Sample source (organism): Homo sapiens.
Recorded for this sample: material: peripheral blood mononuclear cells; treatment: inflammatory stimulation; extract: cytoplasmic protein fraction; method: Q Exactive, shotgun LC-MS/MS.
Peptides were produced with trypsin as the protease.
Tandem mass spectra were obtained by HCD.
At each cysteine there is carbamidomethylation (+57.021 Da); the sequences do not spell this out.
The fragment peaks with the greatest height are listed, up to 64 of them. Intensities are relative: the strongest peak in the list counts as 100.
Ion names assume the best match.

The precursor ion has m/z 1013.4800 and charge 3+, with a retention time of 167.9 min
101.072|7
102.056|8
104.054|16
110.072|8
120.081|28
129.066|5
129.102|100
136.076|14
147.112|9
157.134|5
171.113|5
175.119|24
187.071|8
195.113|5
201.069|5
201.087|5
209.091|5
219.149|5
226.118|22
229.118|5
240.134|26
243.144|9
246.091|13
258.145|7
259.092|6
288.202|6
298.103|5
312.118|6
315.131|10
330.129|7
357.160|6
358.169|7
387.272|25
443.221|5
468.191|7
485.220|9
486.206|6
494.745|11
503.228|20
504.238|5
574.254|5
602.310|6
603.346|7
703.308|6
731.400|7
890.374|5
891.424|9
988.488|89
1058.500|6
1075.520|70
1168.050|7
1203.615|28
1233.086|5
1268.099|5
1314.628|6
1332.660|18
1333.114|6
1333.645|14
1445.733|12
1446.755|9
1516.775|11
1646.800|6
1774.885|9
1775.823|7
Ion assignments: Imm-Q 101.07 | Imm-E 102.06 | Imm-M 104.05 | Imm-F 120.08 | y1 175.12 | int. EG 187.07 | int. EA 201.09 | int. VE 229.12 | int. KE-H2O 240.13 | y4-NH3(2+) 243.14 | b2 246.09 | int. KE 258.15 | int. EE 259.09 | y2 288.20 | int. EAE-H2O 312.12 | int. GEQ 315.13 | int. EAE 330.13 | b3-NH3 357.16 | y3 387.27 | b4-H2O 485.22 | b4-NH3 486.21 | y8(2+) 494.75 | b4 503.23 | y10(2+) 602.31 | y5 603.35 | b6 703.31 | y6 731.40 | y7 891.42 | y8 988.49 | y9-NH3 1058.50 | y9 1075.52 | y20(2+) 1168.05 | y10 1203.62 | y22(2+) 1268.10 | y11-H2O 1314.63 | y11 1332.66 | y12 1445.73 | y13 1516.78 | y15 1774.89
Assignment: MNKEAEGEQFVEEALEKSPCQTDVLR as its M+1 isotope
How sure: strong, 90%
Mods: only the fixed ones; Monoisotopic mass: 3036.4169 Da; Share of listed intensity explained: 68%; Cleavages seen: 16 of 25; Species: Homo sapiens; Neutral mass: 3037.418 Da (M+1 peak); Order not shown by the fragments: M1-N2, K3-E4, A5-E6, G7-V11, T22-D23